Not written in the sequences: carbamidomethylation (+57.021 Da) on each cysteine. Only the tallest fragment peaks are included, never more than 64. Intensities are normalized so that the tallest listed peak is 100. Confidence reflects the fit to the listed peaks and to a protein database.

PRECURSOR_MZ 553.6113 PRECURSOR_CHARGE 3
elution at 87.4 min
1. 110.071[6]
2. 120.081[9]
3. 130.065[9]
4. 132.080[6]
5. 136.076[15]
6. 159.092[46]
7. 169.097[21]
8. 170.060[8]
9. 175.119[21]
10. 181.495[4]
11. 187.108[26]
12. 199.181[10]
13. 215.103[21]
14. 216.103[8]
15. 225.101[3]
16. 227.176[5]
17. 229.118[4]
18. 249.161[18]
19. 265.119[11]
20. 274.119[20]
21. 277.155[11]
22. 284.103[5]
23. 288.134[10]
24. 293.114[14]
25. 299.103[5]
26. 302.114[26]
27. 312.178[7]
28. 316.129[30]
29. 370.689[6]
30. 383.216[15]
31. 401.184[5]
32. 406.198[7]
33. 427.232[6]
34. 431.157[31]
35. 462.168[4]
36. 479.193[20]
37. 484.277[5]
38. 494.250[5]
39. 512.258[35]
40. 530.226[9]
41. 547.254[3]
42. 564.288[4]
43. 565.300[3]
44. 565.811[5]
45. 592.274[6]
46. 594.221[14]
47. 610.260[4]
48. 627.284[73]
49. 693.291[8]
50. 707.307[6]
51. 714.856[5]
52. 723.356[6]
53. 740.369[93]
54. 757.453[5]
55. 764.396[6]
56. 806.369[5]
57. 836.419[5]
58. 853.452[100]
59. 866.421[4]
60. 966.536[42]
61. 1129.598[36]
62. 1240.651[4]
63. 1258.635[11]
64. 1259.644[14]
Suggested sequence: VDWEYIIIDEAHR
Probability: 99%
PTMs: none
Molecular formula: C76H111N19O23
Share of listed intensity explained: 86%
Protein match: SWI2/SNF2 ISWI-like SANT (SANT, S8GK42)
Residues: 440-452
Protein's organism: Toxoplasma gondii
Stretches of unproven order: V1-D2
Peak identities:
110.071  immonium H
136.076  immonium Y
159.092  immonium W
175.119  y1
187.108  a2
199.181  internal-II-CO
215.103  b2
227.176  internal-II
229.118  internal-ID
249.161  internal-YI-CO
265.119  internal-EY-CO
274.119  internal-DW-CO
277.155  internal-YI
288.134  internal-WE-CO
293.114  internal-EY
302.114  internal-DW
312.178  y2
316.129  internal-WE
370.689  y6++
383.216  y3
401.184  b3
406.198  internal-EYI
427.232  y7++
431.157  internal-DWE
479.193  internal-WEY
494.250  y4-H2O
512.258  y4
530.226  b4
565.300  y9++
592.274  internal-WEYI
594.221  internal-DWEY
610.260  y5-NH3
627.284  y5
693.291  b5
740.369  y6
806.369  b6
836.419  y7-NH3
853.452  y7
966.536  y8
1129.598  y9
1258.635  y10
1259.644  y10 iso1

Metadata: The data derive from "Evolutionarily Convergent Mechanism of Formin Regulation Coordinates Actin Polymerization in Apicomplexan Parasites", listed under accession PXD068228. Source species: Toxoplasma gondii ME49. The sample: strain: ME49; extract: in-gel tryptic digest. Digestion protease: trypsin. Instrument: Orbitrap Eclipse.